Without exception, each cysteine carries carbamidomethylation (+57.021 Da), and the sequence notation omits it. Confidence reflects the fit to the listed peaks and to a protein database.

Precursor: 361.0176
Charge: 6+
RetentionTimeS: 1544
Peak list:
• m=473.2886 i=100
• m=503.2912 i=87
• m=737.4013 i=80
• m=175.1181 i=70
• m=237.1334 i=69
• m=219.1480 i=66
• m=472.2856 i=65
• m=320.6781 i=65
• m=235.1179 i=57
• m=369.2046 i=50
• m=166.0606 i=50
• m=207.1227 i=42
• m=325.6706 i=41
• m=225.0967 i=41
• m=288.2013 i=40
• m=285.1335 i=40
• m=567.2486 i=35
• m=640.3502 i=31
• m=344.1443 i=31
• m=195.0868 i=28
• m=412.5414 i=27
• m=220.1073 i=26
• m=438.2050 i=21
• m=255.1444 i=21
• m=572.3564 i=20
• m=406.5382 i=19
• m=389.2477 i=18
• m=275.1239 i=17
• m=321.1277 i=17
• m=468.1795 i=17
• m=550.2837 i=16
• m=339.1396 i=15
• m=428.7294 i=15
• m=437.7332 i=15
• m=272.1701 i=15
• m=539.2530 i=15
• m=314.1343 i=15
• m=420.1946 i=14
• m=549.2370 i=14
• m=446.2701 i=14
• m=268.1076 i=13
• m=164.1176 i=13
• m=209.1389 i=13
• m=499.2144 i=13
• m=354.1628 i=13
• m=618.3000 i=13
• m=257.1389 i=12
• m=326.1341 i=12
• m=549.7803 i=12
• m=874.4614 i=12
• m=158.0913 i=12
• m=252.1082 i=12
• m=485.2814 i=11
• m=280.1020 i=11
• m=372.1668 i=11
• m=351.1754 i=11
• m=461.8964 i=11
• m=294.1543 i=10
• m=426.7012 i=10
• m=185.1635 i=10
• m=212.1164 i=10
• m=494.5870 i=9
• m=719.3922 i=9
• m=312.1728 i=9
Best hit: LVHGGSEVFHSHHPHGGTIR (99%)
Calculated monoisotopic mass: 2160.0726 Da | Error: -4.9 ppm | Matched intensity: 39% | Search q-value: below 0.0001 | Protein match: Plastocyanin-like domain-containing protein (NITMOv2_3660, A0A0K2GHG0) | Protein's organism: Nitrospira moscoviensis | Stretches of unproven order: L1-E7, V8-F9, S11-H12
Peak assignments: y(1)-NH3 (158.0913) | y(1) (175.1181) | a(2) (185.1635) | int. HGG (252.1082) | y(2) (288.2013) | int. VHG (294.1543) | y(6) 2+ (320.6781) | int. HGGS (339.1396) | int. VHGG (351.1754) | y(7) 2+ (369.2046) | int. FHS (372.1668) | y(3) (389.2477) | y(11) 3+ (412.5414) | y(8)-H2O 2+ (428.7294) | y(8) 2+ (437.7332) | y(4) (446.2701) | y(5)-H2O (485.2814) | y(13) 3+ (494.5870) | int. HSHH (499.2144) | y(5) (503.2912) | y(10) 2+ (549.7803) | y(10) 2+ iso1 (550.2837) | y(6) (640.3502) | y(7)-H2O (719.3922) | y(7) (737.4013) | y(8) (874.4614)

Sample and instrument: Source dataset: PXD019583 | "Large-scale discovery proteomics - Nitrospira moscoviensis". Organism of origin: Nitrospira moscoviensis. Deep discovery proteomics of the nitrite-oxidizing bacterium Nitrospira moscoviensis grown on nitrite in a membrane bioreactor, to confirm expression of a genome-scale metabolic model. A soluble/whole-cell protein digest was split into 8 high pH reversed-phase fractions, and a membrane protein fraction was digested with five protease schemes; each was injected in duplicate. Conditions of this sample: run type: fraction series; strain: M-1; genome: NZ_CP011801.1; material: cells; medium: NOB mineral salts medium with nitrite; setting: membrane bioreactor, steady state; extract: soluble protein fraction, high pH reversed-phase fractionated; fraction: high pH fraction 6. Protein digestion was performed with trypsin. The data come from Q Exactive.